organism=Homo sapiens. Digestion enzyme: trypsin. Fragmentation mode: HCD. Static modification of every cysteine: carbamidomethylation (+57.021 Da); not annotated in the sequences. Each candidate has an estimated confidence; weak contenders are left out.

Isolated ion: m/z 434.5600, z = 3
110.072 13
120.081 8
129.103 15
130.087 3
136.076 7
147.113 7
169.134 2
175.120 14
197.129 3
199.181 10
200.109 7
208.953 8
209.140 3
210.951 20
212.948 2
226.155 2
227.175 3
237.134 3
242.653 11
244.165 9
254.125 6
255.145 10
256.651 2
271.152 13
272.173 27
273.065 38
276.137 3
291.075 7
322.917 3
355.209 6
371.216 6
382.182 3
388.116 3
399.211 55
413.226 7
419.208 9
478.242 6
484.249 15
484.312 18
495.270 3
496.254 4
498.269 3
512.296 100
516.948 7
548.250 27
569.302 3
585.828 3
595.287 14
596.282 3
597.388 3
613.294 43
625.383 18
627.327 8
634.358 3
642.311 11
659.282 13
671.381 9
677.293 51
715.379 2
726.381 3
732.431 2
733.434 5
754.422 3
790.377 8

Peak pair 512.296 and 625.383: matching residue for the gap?
Difference 113.087, in line with leucine or isoleucine (L/I) (residue mass 113.084).

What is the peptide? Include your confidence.
  NRQLLEEM[+15.9949]PR - 99%

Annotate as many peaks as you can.
y1+ (175.120), y2+ (272.173), y3+ (419.208), y4+ (548.250), y5+ (677.293), y6+ (790.377), b2+ (271.152), b3+ (399.211), b3++ (200.109), b4+ (512.296), b4++ (256.651), b5+ (625.383), b6+ (754.422), y2-NH3+ (255.145), y3-CH4SO+ (355.209), y4-CH4SO+ (484.249), y5-CH4SO+ (613.294), y5-H2O+ (659.282), y6-CH4SO+ (726.381), b2-NH3+ (254.125), b3-NH3+ (382.182), b4-NH3+ (495.270), a3+ (371.216), a5+ (597.388), prec-CH4SO+++ (413.226), LL-CO internal (199.181), LL internal (227.175)

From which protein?
Bridging integrator 3 (BIN3, Q9NQY0), residues 176 to 185.

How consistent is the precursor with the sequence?
Expected m/z 434.5592; deviation +1.8 ppm.

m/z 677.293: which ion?
At m/z 677.293 the ion is y5+, which denotes the last 5 residues (EEMPR), charge 1+.